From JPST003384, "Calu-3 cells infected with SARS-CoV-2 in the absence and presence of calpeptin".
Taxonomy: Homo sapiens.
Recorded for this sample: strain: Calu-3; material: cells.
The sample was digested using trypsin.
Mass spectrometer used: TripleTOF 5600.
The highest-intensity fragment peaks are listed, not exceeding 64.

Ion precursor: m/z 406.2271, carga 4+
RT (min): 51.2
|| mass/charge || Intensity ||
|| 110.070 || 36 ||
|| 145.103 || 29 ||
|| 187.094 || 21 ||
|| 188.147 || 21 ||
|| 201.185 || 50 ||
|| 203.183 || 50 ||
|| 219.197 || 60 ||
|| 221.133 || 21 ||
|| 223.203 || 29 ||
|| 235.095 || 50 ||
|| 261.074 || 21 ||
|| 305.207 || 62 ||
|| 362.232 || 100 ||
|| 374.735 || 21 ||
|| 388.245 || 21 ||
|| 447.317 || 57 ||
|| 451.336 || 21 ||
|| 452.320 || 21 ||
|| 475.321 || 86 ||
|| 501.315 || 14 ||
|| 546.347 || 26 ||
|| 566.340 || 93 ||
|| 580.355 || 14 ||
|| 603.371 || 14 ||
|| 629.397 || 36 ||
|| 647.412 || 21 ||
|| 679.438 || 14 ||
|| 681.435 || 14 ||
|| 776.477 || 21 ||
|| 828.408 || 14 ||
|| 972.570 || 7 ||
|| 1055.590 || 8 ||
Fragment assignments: 566.340 y2 +DK[iTRAQ8plex] | 679.438 y3 +L | 362.232 b1 +[iTRAQ8plex]-G | 475.321 b2 +L | 546.347 b3 +A | 647.412 b4 +T | 629.397 b4-H2O | 447.317 a2
Call: [iTRAQ8plex]-GLATFC[Methylthio]LDK[iTRAQ8plex]
Est. probability: 0.99
Modified residues: an iTRAQ 8-plex tag on the N-terminus, methylthio (MMTS) blocking on C6 and an iTRAQ 8-plex tag on K9
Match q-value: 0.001
Measured neutral mass: 1620.879 Da
Order taken from the database: F5-C6, D8-K9